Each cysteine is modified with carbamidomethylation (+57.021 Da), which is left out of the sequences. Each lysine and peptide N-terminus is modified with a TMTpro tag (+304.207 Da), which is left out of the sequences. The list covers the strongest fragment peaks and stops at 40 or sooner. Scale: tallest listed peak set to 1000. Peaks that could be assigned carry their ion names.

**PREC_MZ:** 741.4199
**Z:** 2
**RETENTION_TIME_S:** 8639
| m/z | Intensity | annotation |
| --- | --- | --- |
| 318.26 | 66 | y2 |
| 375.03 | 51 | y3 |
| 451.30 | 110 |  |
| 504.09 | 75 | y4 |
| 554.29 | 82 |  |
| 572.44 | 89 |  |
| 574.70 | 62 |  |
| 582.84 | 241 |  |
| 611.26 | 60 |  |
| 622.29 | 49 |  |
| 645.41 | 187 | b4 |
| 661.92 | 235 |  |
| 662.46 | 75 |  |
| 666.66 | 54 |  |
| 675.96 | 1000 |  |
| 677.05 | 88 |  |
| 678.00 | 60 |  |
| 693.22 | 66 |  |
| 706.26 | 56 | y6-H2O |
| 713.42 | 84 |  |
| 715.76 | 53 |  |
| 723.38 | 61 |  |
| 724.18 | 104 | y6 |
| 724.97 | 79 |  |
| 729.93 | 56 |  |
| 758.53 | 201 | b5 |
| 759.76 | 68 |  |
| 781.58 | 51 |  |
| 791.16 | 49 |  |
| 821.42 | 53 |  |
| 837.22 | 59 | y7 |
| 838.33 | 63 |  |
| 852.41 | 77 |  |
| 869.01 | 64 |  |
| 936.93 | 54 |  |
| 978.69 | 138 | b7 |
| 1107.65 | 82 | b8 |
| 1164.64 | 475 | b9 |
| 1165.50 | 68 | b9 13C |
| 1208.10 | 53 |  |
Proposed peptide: GALVLGYEGWL (0.99)
Error: +0.1 ppm
Cleavages seen: 5 of 10
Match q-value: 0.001
Neutral mass: 1480.825 Da
Peptide ends: one end was not made by the enzyme
Stretches of unproven order: G1-V4, G6-Y7, W10-L11

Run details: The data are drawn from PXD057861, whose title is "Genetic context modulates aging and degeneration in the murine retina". The origin of the sample is Mus musculus. Recorded for this sample: material: retina; mixed conditions: nine mouse strains at 4, 12 and 18 months, both sexes, plus pooled carrier channel. The protease used was trypsin. These are CID spectra acquired on Orbitrap Eclipse. Fragment masses are of low resolution, good to about 0.5 m/z.